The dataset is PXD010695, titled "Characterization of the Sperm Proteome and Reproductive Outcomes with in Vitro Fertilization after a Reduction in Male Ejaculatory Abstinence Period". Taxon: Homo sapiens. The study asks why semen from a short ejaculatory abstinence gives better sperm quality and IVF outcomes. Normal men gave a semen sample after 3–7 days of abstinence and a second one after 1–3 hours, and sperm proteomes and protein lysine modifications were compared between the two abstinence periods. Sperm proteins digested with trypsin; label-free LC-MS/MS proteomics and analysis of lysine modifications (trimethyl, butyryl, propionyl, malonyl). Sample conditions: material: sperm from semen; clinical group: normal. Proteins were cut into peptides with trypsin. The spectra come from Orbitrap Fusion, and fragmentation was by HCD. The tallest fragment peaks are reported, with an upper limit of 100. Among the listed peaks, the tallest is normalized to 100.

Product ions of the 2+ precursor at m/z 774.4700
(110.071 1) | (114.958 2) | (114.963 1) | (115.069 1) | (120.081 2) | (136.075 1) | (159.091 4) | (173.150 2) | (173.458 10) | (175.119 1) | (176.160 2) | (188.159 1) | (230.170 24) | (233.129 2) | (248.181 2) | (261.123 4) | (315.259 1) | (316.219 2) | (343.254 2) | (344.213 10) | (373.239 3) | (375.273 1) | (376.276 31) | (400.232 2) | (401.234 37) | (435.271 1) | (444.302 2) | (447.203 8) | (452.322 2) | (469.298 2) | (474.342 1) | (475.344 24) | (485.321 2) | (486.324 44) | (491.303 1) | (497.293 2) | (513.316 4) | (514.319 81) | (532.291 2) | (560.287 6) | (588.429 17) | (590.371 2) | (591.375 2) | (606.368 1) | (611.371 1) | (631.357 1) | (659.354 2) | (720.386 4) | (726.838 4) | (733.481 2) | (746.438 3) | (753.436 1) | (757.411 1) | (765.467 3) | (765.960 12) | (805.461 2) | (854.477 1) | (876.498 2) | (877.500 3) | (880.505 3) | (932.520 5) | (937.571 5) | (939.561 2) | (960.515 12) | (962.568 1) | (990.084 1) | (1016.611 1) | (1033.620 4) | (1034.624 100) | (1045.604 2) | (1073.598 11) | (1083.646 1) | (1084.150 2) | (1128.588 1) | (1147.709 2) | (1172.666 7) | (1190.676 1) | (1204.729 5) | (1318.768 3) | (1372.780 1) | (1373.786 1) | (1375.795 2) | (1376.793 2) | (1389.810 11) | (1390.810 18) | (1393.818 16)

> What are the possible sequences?
  [+229.1629]-NGIPYWIVK[+229.1629] - confident

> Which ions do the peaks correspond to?
1034.624 -> y6, 514.319 -> b3, 486.324 -> a3, 401.234 -> b2, 376.276 -> y1, 475.344 -> y2, 230.170 -> whole tag, 588.429 -> y3, 960.515 -> b6, 765.960 -> prec-NH3^2+, 1073.598 -> b7, 344.213 -> b1, 447.203 -> int. PYW, 1172.666 -> b8, 560.287 -> int. IPYW, 937.571 -> y5, 932.520 -> a6, 1204.729 -> y8, 261.123 -> int. PY, 159.091 -> imm(W), 373.239 -> a2, 765.467 -> prec-H2O^2+, 659.354 -> int. PYWIV, 1147.709 -> y7, 316.219 -> a1, 497.293 -> b3-NH3, 1045.604 -> a7, 233.129 -> int. PY-CO, 136.075 -> imm(Y), 611.371 -> b4, 757.411 -> b5-NH3